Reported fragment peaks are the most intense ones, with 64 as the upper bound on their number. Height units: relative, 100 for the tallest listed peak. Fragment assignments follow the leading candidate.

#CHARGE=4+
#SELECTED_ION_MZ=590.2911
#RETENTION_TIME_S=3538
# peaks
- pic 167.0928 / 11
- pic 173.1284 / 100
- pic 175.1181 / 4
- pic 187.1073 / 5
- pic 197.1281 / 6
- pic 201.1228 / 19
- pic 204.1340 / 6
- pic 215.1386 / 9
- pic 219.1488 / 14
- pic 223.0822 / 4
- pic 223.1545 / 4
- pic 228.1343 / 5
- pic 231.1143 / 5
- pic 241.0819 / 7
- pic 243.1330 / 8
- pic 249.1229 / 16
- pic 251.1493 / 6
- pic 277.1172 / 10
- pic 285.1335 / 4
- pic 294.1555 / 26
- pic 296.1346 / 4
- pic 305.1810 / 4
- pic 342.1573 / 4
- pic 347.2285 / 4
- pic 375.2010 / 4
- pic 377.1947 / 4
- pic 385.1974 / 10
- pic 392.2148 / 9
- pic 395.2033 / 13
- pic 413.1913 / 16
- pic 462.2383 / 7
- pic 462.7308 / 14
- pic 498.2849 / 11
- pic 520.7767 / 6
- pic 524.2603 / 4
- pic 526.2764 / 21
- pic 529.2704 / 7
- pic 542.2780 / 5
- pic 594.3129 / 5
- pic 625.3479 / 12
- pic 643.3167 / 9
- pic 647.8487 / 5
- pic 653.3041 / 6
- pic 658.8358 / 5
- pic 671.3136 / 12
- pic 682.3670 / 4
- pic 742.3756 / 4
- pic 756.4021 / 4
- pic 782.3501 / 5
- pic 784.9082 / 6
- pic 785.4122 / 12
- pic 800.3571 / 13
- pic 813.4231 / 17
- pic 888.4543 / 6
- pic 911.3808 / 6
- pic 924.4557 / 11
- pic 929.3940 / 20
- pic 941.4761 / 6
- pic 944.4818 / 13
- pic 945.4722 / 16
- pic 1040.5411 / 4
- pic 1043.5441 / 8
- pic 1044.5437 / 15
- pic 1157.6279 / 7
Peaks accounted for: 204.1340 = y2 +GK, 305.1810 = y3 +T, 392.2148 = y4 +S, 529.2704 = y5 +H, 643.3167 = y6 +N, 756.4021 = y7 +L, 813.4231 = y8 +G, 941.4761 = y9 +Q, 1040.5411 = y10 +V, 520.7767 = y10++, 594.3129 = y11++ +F, 658.8358 = y12++ +E, 294.1555 = b2 +[+57.0215]-VH, 395.2033 = b3 +T, 542.2780 = b4 +F, 671.3136 = b5 +E, 800.3571 = b6 +E, 929.3940 = b7 +E, 187.1073 = y2-NH3, 924.4557 = y9-NH3, 462.2383 = y9-H2O++, 462.7308 = y9-NH3++, 377.1947 = b3-H2O, 524.2603 = b4-H2O, 653.3041 = b5-H2O, 782.3501 = b6-H2O, 911.3808 = b7-H2O, 375.2010 = internal-FVQ
Peptide call: [+57.0215]-VHTFEEEIEFVQGLNHSTGK
Reliability: 70%
Next best: VH[+57.0215]TFEEEIEFVQGLNHSTGK [5%]
The fragments leave the site open.
Measured neutral mass: 2357.135 Da

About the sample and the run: Sample source (organism): Escherichia coli. Protease for the digest: trypsin. Spectra were recorded on Q Exactive using HCD fragmentation.